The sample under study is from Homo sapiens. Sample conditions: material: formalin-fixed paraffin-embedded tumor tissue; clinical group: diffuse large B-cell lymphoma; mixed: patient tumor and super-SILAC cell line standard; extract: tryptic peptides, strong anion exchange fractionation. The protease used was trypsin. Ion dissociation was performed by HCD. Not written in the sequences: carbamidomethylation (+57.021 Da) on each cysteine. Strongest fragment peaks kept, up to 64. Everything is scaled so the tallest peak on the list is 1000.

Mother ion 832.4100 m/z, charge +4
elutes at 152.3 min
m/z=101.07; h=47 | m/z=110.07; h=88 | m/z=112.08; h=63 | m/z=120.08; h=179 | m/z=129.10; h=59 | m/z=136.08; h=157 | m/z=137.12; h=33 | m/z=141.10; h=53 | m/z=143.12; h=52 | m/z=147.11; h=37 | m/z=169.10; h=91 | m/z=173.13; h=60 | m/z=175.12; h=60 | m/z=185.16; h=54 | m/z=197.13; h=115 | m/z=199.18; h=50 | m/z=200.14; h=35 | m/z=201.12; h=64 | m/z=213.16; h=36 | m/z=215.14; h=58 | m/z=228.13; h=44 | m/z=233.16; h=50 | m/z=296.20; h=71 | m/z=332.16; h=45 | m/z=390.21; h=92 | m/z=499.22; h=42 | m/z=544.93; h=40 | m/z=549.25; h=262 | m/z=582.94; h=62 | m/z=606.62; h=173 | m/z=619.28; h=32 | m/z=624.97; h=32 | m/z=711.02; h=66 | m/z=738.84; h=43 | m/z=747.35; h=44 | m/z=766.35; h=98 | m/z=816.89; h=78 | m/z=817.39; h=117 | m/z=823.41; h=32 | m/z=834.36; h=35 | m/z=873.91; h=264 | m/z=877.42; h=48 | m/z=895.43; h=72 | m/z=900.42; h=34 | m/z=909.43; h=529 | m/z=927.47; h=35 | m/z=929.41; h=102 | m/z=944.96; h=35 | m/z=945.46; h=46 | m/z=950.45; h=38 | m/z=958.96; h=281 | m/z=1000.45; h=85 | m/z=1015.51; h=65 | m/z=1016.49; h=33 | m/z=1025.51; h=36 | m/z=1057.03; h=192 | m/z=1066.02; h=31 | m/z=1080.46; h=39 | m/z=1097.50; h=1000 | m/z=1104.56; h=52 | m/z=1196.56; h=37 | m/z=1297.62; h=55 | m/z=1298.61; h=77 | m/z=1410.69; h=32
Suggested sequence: (+42.01)-M(+15.99)KETAENYLGHTAKNAVITVPAYFNDSQR (0.90)
Mass error: +2.1 ppm
Explained intensity: 82%
Source protein: Stress-70 protein, mitochondrial (HSPA9, P38646)
Position in protein: 174-202
Order not fixed by the main ion series: M1-A5, E6-K14, F24-D26, S27-Q28
Peak identities: Q immonium 101.07 | H immonium 110.07 | F immonium 120.08 | Y immonium 136.08 | internal PA-28 141.10 | internal PA 169.10 | internal TV-28 173.13 | y1 175.12 | internal VI-28 185.16 | internal VP 197.13 | internal AK 200.14 | internal TV 201.12 | internal VI 213.16 | internal IT 215.14 | internal PAY 332.16 | y3 390.21 | b14(3+) 544.93 | y9(2+) 549.25 | b15(3+) 582.94 | b16(3+) 606.62 | b5 619.28 | b19(3+) 711.02 | y6 766.35 | b14(2+) 816.89 | b14(2+)+i 817.39 | b15(2+) 873.91 | b16-18(2+) 900.42 | b16(2+) 909.43 | y7 929.41 | b17-17(2+) 950.45 | b17(2+) 958.96 | y8 1000.45 | b18(2+) 1015.51 | b19-18(2+) 1057.03 | b19(2+) 1066.02 | y9-17 1080.46 | y9 1097.50 | y10 1196.56 | y11 1297.62 | y12 1410.69